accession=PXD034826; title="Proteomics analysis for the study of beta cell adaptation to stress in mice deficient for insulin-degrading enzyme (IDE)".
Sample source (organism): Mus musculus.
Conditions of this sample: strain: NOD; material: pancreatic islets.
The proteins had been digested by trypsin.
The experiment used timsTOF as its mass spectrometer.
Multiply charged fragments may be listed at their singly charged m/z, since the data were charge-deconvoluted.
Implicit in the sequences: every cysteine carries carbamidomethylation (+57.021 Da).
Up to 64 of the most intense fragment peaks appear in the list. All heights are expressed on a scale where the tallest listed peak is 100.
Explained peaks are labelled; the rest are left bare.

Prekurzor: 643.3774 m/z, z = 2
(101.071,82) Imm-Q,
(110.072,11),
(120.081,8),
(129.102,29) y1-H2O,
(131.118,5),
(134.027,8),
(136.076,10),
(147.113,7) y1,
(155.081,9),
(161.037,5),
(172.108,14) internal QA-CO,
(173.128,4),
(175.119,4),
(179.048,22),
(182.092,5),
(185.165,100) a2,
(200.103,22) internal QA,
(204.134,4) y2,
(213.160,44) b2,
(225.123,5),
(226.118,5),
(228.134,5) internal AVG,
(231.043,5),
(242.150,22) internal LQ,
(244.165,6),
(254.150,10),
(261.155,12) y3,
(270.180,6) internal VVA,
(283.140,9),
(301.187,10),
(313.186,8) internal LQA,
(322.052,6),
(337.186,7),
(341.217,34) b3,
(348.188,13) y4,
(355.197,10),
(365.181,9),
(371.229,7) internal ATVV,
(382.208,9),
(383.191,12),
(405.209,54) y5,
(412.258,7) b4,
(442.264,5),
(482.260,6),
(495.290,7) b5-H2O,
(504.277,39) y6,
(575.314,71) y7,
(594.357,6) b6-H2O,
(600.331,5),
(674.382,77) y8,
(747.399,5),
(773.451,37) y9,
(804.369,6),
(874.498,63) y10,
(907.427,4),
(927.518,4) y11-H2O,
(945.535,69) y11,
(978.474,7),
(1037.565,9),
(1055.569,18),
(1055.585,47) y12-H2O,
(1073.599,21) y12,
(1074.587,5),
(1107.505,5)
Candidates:
- VLQATVVAVGSGGK, very high, 99%
Formula: C56H100N16O18 | Calculated monoisotopic mass: 1284.7402 Da | Matched intensity: 77% | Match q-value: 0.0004 | Order not fixed by the main ion series: V1-L2